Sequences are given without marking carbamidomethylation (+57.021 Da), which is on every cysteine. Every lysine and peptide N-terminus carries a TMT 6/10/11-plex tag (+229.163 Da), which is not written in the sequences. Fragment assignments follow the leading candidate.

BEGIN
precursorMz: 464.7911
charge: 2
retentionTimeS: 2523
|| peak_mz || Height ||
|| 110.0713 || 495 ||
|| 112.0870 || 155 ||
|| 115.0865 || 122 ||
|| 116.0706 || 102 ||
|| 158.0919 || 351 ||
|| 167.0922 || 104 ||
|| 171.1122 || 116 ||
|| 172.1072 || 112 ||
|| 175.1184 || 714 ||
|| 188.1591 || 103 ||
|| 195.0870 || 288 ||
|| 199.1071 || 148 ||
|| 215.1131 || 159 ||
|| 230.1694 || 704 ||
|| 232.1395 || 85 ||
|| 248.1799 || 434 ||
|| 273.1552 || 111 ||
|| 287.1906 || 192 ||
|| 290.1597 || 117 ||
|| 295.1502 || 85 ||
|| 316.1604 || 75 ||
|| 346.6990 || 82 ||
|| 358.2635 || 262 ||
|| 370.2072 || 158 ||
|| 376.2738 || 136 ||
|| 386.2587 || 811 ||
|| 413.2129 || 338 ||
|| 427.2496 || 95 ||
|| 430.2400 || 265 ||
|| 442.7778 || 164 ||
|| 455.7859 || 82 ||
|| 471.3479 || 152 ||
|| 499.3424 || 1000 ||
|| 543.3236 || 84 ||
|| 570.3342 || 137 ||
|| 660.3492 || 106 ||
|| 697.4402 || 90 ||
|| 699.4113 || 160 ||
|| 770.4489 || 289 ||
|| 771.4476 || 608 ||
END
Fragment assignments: 112.0870 = imm R-NH3; 158.0919 = y1-NH3; 171.1122 = int. PT-CO; 175.1184 = y1; 199.1071 = int. PT; 215.1131 = y2-NH3; 230.1694 = intact tag; 232.1395 = y2; 287.1906 = b1; 316.1604 = y3-NH3; 358.2635 = a2; 386.2587 = b2; 413.2129 = y4-NH3; 430.2400 = y4; 455.7859 = precursor-H2O²⁺; 471.3479 = a3; 499.3424 = b3; 543.3236 = y5; 697.4402 = b5
Plausible peptides:
1) GVIPTGR (confidence 98%)
Modified residues: only the fixed ones; Elemental formula: C38[13C]4H74N11[15N]O11; Explained intensity: 59%; Backbone bonds with an ion: 5 of 6; Protein match: Something about silencing protein 10 (Utp3, Q9JI13); Position in protein: 250-256

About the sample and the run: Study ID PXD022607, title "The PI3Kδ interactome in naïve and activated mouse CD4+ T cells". The sample originates from Mus musculus. Sample details: material: CD4+ T cell blasts; extract: streptavidin affinity purification; mixed: p110δ-AviTag vs control pull-down, unstimulated vs TCR-stimulated. Proteolysis: trypsin. Which instrument and fragmentation? Q Exactive Plus and HCD.